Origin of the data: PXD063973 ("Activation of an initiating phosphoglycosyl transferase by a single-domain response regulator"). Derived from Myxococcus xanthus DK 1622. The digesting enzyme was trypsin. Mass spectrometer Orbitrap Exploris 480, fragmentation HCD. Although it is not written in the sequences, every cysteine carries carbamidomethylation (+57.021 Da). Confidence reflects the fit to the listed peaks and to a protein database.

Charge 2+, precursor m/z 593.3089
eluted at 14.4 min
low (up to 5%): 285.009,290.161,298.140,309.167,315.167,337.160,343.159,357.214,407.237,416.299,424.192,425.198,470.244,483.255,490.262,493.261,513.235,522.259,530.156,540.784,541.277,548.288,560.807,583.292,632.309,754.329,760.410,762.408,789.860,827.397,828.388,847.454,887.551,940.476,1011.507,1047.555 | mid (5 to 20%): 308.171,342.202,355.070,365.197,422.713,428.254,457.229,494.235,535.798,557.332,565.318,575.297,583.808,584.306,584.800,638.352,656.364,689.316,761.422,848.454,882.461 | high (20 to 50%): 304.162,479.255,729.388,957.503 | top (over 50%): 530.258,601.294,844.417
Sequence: DLIDKAPEER
Reliability: high, 99%
Other candidates: none in contention
Theoretical neutral mass: 1184.6037 Da
Error: -0.4 ppm
Intensity explained: 77%
Bond coverage: 8 of 9
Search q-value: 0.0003
Neutral mass: 1184.603 Da
Ion assignments:
internal-APE	298.140
y2	304.162
internal-DKA	315.167
b3	342.202
internal-IDK	357.214
y6 2+	365.197
y7 2+	422.713
internal-IDKA	428.254
b4	457.229
y8-H2O 2+	470.244
y8 2+	479.255
y4-NH3	513.235
y4	530.258
y9 2+	535.798
parent-H2O 2+	584.306
parent-NH3 2+	584.800
y5	601.294
b6-H2O	638.352
b6	656.364
y6	729.388
y7-NH3	827.397
y7	844.417
b8	882.461
y8-NH3	940.476
y8	957.503
b9	1011.507